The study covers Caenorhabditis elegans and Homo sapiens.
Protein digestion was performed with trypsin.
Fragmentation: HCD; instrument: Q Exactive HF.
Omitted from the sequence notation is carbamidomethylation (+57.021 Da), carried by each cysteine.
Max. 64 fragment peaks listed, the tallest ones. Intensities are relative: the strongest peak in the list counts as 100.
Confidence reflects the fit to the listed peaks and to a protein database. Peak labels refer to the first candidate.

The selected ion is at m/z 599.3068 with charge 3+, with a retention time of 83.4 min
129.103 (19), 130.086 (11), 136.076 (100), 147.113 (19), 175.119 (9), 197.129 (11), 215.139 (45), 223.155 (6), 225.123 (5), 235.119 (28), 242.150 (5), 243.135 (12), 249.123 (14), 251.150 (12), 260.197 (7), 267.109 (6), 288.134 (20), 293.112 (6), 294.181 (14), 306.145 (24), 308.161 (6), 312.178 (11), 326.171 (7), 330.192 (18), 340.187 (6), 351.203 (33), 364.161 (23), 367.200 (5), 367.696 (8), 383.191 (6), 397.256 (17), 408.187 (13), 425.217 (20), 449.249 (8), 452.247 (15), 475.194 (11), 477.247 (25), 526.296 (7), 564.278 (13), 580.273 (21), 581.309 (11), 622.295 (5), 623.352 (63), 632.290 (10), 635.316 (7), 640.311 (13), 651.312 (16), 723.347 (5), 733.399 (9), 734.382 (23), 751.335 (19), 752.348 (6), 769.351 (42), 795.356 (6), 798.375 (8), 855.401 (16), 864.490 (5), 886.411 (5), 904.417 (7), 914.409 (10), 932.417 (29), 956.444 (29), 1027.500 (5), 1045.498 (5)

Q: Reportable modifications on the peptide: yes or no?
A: Nope.

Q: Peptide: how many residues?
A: 14 residues.

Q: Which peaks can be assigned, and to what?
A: 129.10 y1-H2O | 130.09 y1-NH3 | 136.08 Imm-Y | 147.11 y1 | 215.14 internal-LE-CO | 223.16 internal-HL-CO | 225.12 internal-LE-H2O | 235.12 b2 | 242.15 internal-LQ | 243.14 internal-LE | 251.15 internal-HL | 260.20 y2 | 267.11 internal-EH | 293.11 internal-EY | 312.18 y5++ | 330.19 b3-H2O | 340.19 internal-PLE | 364.16 internal-PEH | 367.20 y6-H2O++ | 367.70 y6-NH3++ | 397.26 y3 | 449.25 a4 | 477.25 b4 | 526.30 y4 | 622.30 b5-H2O | 623.35 y5 | 632.29 internal-PLEYE | 640.31 b5 | 733.40 y6-H2O | 734.38 y6-NH3 | 751.34 b6-H2O | 769.35 b6 | 795.36 internal-PLEYEY | 864.49 y7 | 904.42 a7 | 914.41 b7-H2O | 932.42 b7 | 1045.50 b8

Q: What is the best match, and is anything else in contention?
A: HPLEYEYLQPEHLK
Reliability: 99%
Runners-up: n/a